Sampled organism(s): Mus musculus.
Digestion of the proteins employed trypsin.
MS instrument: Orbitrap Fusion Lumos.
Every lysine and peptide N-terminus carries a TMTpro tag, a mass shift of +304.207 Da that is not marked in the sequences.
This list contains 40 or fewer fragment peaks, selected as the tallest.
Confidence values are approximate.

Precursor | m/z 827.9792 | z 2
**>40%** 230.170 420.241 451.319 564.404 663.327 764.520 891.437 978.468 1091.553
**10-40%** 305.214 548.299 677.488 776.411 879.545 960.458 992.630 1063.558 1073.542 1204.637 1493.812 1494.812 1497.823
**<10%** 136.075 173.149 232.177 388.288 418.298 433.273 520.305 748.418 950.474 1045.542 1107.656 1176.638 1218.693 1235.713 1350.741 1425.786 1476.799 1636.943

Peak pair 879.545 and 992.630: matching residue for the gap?
A residue mass of 113.084, that of leucine or isoleucine (L/I), matches the observed gap of 113.085.

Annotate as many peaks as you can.
451.319 y(1) +K | 564.404 y(2) +I | 677.488 y(3) +L | 764.520 y(4) +S | 879.545 y(5) +D | 992.630 y(6) +L | 1107.656 y(7) +D | 1235.713 y(8) +Q | 420.241 b(1) +D | 548.299 b(2) +Q | 663.327 b(3) +D | 776.411 b(4) +L | 891.437 b(5) +D | 978.468 b(6) +S | 1091.553 b(7) +L | 1204.637 b(8) +I | 1218.693 y(8)-NH3 | 960.458 b(6)-H2O | 1073.542 b(7)-H2O | 520.305 a(2) | 748.418 a(4) | 950.474 a(6) | 1063.558 a(7) | 1176.638 a(8) | 305.214 tag ion

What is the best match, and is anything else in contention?
DQDLDSLIK
Chance of being right: 0.99
Other candidates: none close